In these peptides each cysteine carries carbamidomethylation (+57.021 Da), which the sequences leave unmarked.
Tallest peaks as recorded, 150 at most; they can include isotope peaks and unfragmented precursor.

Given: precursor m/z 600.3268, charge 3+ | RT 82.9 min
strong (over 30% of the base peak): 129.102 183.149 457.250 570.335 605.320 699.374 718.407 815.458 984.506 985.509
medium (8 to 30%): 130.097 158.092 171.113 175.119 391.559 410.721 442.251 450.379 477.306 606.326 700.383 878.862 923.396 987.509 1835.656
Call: RTQAIEIGDPLLESTR, confident, 99%
Formula: C76H131N23O27
Theoretical neutral mass: 1797.9585 Da
Mass error: +0.1 ppm
Taxon: Sparus aurata
Neutral mass: 1797.959 Da
Fragment matches:
| m/z | ion |
|---|---|
| 158.092 | y1-17 |
| 171.113 | int. IG |
| 175.119 | y1 |
| 457.250 | b4 |
| 570.335 | b5 |
| 605.320 | y5 |
| 606.326 | y5+i |
| 699.374 | b6 |
| 700.383 | b6+i |
| 718.407 | y6 |
| 815.458 | y7 |
| 984.506 | b9 |
| 985.509 | b9+i |
| 987.509 | y9 |

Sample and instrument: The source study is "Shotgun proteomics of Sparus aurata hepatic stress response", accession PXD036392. Sample species: Sparus aurata. Experimental condition: material: liver; trial: overcrowding; time: 54 days. The sample was digested using trypsin. MS/MS acquired on Q Exactive.